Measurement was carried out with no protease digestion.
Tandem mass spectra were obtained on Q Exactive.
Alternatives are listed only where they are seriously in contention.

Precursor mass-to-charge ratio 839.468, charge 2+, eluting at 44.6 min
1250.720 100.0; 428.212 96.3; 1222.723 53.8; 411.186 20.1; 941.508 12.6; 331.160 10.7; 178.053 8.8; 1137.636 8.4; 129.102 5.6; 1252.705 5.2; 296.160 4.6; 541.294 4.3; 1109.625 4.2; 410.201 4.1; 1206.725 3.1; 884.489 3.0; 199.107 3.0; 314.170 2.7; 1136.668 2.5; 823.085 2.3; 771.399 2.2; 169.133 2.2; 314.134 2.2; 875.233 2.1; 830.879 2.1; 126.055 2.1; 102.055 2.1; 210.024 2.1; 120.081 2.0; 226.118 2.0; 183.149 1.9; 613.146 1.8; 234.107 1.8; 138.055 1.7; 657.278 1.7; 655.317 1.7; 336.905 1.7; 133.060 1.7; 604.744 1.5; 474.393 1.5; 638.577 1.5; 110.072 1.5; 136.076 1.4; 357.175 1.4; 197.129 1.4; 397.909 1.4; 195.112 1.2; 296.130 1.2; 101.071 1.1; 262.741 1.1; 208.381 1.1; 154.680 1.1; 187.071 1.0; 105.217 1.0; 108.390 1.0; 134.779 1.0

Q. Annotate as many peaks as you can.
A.
ion	m/z
y1	133.060
internal-PV-CO	169.133
internal-PP	195.112
internal-PV	197.129
internal-PT	199.107
y2	234.107
internal-PPT	296.160
y3-NH3	314.134
y3	331.160
y4-H2O	410.201
y4-NH3	411.186
y4	428.212
y5	541.294
b7	771.399
b8	884.489
b9	941.508
b11	1137.636
a12	1222.723
b12	1250.720

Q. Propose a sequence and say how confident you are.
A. LVRSSNNLGPVLPPTN
Reliability: 0.99

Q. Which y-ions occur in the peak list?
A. y1, y2, y3, y4 and y5.

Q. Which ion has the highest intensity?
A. The peak at m/z 1250.720 comes from b12, that is, the first 12 residues (LVRSSNNLGPVL), charge 1+.

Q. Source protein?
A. Islet amyloid polypeptide (Iapp, P12968, Mus musculus), residues 53 to 68.

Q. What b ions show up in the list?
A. b7, b8, b9, b11 and b12.